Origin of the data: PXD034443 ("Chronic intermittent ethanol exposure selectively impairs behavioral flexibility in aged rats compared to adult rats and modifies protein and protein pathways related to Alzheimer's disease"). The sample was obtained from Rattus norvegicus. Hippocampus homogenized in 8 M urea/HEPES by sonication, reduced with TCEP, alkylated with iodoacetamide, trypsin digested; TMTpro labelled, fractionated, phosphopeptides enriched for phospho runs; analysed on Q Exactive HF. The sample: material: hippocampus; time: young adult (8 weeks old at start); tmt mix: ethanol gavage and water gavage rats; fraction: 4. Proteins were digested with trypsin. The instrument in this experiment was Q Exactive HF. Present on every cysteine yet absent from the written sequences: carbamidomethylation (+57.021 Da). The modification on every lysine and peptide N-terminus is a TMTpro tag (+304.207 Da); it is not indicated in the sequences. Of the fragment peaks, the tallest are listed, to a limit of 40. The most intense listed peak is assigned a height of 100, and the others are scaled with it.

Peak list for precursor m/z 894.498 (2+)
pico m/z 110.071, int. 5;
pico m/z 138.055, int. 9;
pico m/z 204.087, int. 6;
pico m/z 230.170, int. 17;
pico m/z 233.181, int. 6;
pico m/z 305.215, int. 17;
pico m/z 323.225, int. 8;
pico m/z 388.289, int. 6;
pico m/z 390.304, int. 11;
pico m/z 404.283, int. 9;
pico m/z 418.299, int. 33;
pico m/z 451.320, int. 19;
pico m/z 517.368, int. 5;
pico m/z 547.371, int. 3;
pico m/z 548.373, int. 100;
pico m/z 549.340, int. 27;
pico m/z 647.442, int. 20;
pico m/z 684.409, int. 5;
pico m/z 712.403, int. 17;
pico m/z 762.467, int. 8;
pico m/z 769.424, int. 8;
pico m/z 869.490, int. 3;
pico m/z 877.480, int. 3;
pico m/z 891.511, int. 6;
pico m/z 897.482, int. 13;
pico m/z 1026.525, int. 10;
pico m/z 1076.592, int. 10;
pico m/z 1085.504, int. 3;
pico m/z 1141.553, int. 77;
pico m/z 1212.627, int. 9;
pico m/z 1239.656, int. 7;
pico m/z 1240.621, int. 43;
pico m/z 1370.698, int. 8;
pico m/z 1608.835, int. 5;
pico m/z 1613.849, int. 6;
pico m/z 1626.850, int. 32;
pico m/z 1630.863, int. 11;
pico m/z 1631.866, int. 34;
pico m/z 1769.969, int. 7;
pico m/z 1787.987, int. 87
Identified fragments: 451.320 -> y_1+ +K; 548.373 -> y_2+ +P; 647.442 -> y_3+ +V; 762.467 -> y_4+ +D; 891.511 -> y_5+ +E; 1076.592 -> y_7+ +GQ; 1239.656 -> y_8+ +Y; 1370.698 -> y_9+ +M; 418.299 -> b_1+ +L; 549.340 -> b_2+ +M; 712.403 -> b_3+ +Y; 769.424 -> b_4+ +G; 897.482 -> b_5+ +Q; 1026.525 -> b_6+ +E; 1141.553 -> b_7+ +D; 1240.621 -> b_8+ +V; 390.304 -> a_1+; 684.409 -> a_3+; 869.490 -> a_5+; 1212.627 -> a_8+; 1787.987 -> prec+; 305.215 -> cleaved tag
Leading candidate: LMYGQEDVPK
ID confidence: 0.99
PTMs: only the fixed ones
Theoretical neutral mass: 1786.9785 Da
Matched intensity: 76%
Protein match: Large ribosomal subunit protein mL45 (Mrpl45, A0A8I5ZTB9)
Taxon: Rattus norvegicus
Neutral mass: 1786.981 Da